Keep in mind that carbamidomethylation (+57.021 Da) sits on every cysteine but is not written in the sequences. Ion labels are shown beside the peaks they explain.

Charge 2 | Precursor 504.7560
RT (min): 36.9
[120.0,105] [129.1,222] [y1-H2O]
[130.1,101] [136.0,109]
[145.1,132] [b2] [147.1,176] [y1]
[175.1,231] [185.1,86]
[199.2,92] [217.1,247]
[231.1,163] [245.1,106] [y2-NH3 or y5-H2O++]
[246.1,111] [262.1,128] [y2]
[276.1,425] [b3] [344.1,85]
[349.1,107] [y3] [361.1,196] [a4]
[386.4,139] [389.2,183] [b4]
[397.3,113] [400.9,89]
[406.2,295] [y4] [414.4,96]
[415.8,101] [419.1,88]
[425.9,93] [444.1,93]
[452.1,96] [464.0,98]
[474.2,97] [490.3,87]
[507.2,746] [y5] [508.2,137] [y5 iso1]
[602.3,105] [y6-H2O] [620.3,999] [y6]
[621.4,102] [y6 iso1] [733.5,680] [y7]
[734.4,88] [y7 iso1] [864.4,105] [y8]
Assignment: SGMLLTGSDK (0.99)
PTMs: none; Chemical formula: C41H73N11O16S; Precursor mass error: +1.7 ppm; Matched intensity: 66%; Bonds covered: 8 of 9; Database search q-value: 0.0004; Order not fixed by the main ion series: S1-G2

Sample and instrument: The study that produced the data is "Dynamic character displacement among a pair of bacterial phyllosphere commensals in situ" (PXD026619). The study's record names Rhizobium sp. Leaf68 and Sphingomonas sp. Leaf257. Protease: trypsin. The peptide ions were fragmented by HCD; the mass spectrometer was Orbitrap Fusion. Fragment m/z values are accurate only to about 0.5.